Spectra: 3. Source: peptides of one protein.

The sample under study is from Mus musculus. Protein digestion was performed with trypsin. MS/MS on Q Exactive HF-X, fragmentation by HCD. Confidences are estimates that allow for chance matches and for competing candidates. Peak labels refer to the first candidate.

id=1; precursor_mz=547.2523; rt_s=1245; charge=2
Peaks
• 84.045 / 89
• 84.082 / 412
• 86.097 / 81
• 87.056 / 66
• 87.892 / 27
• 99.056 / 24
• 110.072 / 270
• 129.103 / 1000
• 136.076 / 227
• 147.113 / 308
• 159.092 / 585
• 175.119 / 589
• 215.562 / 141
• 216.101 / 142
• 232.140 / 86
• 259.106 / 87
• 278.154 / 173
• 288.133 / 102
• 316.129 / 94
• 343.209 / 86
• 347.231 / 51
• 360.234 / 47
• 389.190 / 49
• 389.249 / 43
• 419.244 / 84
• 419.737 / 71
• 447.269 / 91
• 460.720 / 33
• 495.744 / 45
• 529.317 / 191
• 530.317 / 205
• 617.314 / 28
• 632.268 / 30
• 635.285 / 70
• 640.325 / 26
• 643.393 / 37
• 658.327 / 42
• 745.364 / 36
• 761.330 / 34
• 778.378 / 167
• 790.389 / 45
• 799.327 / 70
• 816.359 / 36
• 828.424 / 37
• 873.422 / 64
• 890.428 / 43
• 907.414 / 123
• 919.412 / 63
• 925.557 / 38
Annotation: {"y1": 147.113, "y2": 278.154, "y6": 778.378, "y7": 907.414, "b2": 316.129, "b6": 816.359, "y1-18": 129.103, "y3-18": 389.190, "b6-17": 799.327, "a2": 288.133, "Imm-E-18": 84.045, "Imm-K-17": 84.082, "Imm-N": 87.056, "Imm-W": 159.092}
Best hit: WENEKEMK
How sure: 0.95
Also possible: none

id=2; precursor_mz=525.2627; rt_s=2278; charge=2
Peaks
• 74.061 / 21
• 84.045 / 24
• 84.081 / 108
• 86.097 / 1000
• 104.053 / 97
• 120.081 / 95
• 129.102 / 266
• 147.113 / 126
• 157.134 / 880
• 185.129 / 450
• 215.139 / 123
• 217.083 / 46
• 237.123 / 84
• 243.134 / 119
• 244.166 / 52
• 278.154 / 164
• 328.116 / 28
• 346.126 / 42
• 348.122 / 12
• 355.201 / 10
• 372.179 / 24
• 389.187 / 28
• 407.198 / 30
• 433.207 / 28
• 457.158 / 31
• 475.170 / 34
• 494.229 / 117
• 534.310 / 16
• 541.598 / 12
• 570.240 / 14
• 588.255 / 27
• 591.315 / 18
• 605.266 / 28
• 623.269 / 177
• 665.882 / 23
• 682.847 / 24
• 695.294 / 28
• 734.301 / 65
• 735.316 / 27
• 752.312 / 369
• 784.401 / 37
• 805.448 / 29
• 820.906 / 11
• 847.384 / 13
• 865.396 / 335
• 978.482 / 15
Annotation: {"y1": 147.113, "y2": 278.154, "y3": 407.198, "y4": 494.229, "y5": 623.269, "y6": 752.312, "y7": 865.396, "y7^2": 433.207, "y8": 978.482, "b2": 185.129, "y1-18": 129.102, "y3-18": 389.187, "y5-18": 605.266, "y6-18": 734.301, "y7-18": 847.384, "a2": 157.134, "internal IE-28": 215.139, "internal ES": 217.083, "internal IE": 243.134, "internal EES-18": 328.116, "internal EES": 346.126, "internal SEM": 348.122, "internal IEE": 372.179, "internal EESE": 475.170, "Imm-E-18": 84.045, "Imm-K-17": 84.081, "Imm-L/I": 86.097, "Imm-M": 104.053}
Best hit: ALIEESEMK
How sure: 0.99
Also possible: none

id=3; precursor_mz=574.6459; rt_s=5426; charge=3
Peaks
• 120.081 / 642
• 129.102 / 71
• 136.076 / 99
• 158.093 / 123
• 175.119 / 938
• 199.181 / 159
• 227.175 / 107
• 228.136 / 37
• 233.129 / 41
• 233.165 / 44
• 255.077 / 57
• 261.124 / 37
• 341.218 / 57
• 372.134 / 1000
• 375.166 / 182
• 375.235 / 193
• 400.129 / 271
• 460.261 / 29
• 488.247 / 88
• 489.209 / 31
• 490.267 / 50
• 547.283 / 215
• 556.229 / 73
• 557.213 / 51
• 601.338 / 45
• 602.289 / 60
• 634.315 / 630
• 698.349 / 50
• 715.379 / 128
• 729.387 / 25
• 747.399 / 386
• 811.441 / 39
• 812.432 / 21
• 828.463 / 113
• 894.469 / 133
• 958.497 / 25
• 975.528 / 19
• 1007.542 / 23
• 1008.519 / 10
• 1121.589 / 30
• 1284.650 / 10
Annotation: {"y1": 175.119, "y3": 375.235, "y4": 490.267, "y5": 547.283, "y6": 634.315, "y7": 747.399, "y8": 894.469, "y9": 1007.542, "y10": 1121.589, "y11": 1284.650, "b2": 227.175, "b3": 341.218, "b5": 601.338, "b6": 715.379, "b7": 828.463, "b8": 975.528, "y1-17": 158.093, "y7-18": 729.387, "b6-17": 698.349, "b7-17": 811.441, "b8-17": 958.497, "a2": 199.181, "internal LN": 228.136, "internal PY-28": 233.129, "internal PY": 261.124, "internal NPY": 375.166, "internal LNPY": 488.247, "internal NPYN": 489.209, "Imm-F": 120.081, "Imm-Y": 136.076}
Best hit: ILNPYNLFLSGDSLR
How sure: 0.99
Also possible: none

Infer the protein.
Lysine-specific demethylase 5B (Kdm5b, Q80Y84).